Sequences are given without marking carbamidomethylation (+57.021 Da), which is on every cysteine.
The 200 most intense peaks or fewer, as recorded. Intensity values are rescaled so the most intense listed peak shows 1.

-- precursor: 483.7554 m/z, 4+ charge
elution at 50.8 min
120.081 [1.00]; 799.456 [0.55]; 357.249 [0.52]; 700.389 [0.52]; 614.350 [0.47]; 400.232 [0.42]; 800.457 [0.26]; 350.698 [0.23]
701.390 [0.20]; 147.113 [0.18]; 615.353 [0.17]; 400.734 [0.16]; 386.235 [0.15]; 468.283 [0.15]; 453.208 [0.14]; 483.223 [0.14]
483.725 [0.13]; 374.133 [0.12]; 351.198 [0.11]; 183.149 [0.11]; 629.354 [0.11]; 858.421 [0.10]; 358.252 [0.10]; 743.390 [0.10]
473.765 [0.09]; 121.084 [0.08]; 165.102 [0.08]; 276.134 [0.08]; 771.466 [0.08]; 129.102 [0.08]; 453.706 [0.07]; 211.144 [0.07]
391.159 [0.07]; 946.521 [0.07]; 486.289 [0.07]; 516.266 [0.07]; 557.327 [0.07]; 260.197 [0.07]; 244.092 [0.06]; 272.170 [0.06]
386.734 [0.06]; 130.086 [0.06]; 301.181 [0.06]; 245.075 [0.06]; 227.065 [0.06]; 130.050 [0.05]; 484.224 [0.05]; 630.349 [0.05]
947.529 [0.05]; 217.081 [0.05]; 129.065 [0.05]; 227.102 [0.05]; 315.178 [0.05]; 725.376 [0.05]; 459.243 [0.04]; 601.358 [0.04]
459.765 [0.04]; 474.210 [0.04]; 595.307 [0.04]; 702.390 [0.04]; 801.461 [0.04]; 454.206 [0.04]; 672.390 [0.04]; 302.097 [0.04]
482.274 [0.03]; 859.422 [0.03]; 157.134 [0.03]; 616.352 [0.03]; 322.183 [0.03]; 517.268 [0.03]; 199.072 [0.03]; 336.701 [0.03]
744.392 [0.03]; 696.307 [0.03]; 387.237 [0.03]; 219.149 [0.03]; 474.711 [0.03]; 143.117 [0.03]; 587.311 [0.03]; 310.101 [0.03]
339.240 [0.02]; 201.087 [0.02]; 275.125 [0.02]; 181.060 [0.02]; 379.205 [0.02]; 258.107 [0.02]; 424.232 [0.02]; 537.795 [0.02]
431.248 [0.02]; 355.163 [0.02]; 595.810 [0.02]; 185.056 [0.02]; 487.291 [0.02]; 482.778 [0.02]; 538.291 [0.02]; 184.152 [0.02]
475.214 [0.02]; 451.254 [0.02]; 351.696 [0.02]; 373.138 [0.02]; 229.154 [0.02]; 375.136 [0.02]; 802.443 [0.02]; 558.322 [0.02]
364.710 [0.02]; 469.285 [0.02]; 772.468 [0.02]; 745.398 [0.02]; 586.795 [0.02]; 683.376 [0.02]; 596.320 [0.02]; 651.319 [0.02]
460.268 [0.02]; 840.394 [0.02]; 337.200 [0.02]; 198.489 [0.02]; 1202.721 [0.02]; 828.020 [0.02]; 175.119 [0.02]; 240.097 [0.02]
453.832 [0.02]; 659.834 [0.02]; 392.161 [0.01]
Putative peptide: ALHHGLAVFQDEGAEPLK
Estimated probability: 0.99
Modifications: none | Calculated monoisotopic mass: 1930.9901 Da | Precursor error: +1.2 ppm | Matched intensity: 79% | Bond coverage: 15 of 17 | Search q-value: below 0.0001 | Measured neutral mass: 1930.992 Da
Interpreted peaks:
y1 147.11
y2 260.20
y3 357.25
y4 486.29
y5 557.33
y6 614.35
y7 743.39
y8 858.42
b3 322.18
b4 459.24
b5 516.27
b6 629.35
b6^2 315.18
b7 700.39
b7^2 350.70
b8 799.46
b8^2 400.23
b9 946.52
b9^2 473.77
b10^2 537.80
b11^2 595.31
b12^2 659.83
y1-18 129.10
y1-17 130.09
y3-18 339.24
y4-18 468.28
y7-18 725.38
b11-17^2 586.80
b12-17^2 651.32
a2 157.13
a4 431.25
a6 601.36
a7 672.39
a8 771.47
internal GA 129.07
internal PL-28 183.15
internal AE 201.09
internal PL 211.14
internal DE-28 217.08
internal DE-18 227.07
internal EP 227.10
internal EGA-18 240.10
internal QD 244.09
internal DE 245.08
internal EGA 258.11
internal HH 275.13
internal FQ 276.13
internal DEG 302.10
internal GAEP 355.16
internal QDE 373.14
internal FQD 391.16
F immonium 120.08
F immonium 13C 121.08
internal PL-28 13C 184.15
b7^2 13C 351.20
b7^2 13C2 351.70
y3 13C 358.25
internal FQD 13C 392.16
b8^2 13C 400.73
y4-18 13C 469.29
y4 13C 487.29
b5 13C 517.27
b11^2 13C 595.81
y6 13C 615.35
y6 13C2 616.35
b7 13C 701.39
b7 13C2 702.39
y7 13C 744.39
y7 13C2 745.40
a8 13C 772.47
b8 13C 800.46
b8 13C2 801.46
y8 13C 859.42
b9 13C 947.53

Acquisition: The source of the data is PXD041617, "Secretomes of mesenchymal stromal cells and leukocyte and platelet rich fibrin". Sample source (organism): Homo sapiens. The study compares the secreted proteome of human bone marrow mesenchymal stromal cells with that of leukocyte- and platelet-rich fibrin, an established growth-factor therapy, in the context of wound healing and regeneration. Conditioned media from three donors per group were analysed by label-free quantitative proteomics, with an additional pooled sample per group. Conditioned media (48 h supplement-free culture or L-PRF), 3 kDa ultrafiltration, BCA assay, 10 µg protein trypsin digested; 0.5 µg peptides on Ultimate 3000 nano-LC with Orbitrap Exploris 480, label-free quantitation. Recorded for this sample: material: L-PRF conditioned medium; extract: conditioned medium, 3 kDa ultrafiltration. The peptides result from digestion with trypsin. The spectra were recorded with HCD fragmentation.